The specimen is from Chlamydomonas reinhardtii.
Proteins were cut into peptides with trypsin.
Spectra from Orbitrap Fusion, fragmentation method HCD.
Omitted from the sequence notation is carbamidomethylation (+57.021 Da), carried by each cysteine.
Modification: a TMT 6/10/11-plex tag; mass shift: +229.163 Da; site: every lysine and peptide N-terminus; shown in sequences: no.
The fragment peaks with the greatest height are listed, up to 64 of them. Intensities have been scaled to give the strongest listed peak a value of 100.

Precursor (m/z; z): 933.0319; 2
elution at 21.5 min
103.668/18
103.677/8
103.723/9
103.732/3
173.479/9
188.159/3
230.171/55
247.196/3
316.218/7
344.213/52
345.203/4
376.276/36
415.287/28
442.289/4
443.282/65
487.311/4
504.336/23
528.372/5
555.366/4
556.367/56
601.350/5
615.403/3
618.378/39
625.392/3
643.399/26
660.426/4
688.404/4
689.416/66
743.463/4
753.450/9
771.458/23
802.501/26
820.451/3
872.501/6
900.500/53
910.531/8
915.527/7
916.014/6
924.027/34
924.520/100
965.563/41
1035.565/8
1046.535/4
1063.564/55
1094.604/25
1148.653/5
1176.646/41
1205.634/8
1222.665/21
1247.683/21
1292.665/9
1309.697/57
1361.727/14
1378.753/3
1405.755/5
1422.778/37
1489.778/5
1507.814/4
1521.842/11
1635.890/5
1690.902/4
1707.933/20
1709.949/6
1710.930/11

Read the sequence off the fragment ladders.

Precursor (2+) at m/z 933.0319: neutral mass 1864.049 Da.

In the y series, reading runs from the C-terminus and begins at water plus a proton (19.018):
y1 376.276: +357.258 = K(+229.16)
y2 504.336: +128.060 = Q
y3 618.378: +114.042 = N
y4 689.416: +71.038 = A
y5 802.501: +113.085 = L/I
y6 965.563: +163.062 = Y
y7 1094.604: +129.041 = E
y8 1222.665: +128.061 = Q
y9 1309.697: +87.032 = S
y10 1422.778: +113.081 = L/I
y11 1521.842: +99.064 = V
Between the last y ion and the whole peptide (MH+): 343.21 = N with the terminal +229.16

The b series goes from the N-terminus, and its starting value is a proton (1.007):
b1 344.213: +343.206 = N with the terminal +229.16
b2 443.282: +99.069 = V
b3 556.367: +113.085 = L/I
b4 643.399: +87.032 = S
b5 771.458: +128.059 = Q
b6 900.500: +129.042 = E
b7 1063.564: +163.064 = Y
b8 1176.646: +113.082 = L/I
b9 1247.683: +71.037 = A
b10 1361.727: +114.044 = N
b11 1489.778: +128.051 = Q
Step from the final b ion to the whole peptide (MH+ - H2O): 357.27 = K(+229.16)

Peptide: NVLSQEYIANQK | calculated mass: 1864.046 Da. These steps cannot tell L from I.

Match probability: 99%
Matched peaks:
y1: 376.276
y2: 504.336
y3: 618.378
y4: 689.416
y5: 802.501
y6: 965.563
y7: 1094.604
y8: 1222.665
y9: 1309.697
y10: 1422.778
y11: 1521.842
b1: 344.213
b2: 443.282
b3: 556.367
b4: 643.399
b5: 771.458
b6: 900.500
b7: 1063.564
b8: 1176.646
b9: 1247.683
b10: 1361.727
b11: 1489.778
y2-NH3: 487.311
y3-NH3: 601.350
y8-NH3: 1205.634
y9-NH3: 1292.665
y10-NH3: 1405.755
b4-H2O: 625.392
b5-H2O: 753.450
b7-NH3: 1046.535
a1: 316.218
a2: 415.287
a3: 528.372
a4: 615.403
a5: 743.463
a6: 872.501
a7: 1035.565
a8: 1148.653
precursor-H2O^2: 924.027
precursor-NH3^2: 924.520
cleaved tag: 230.171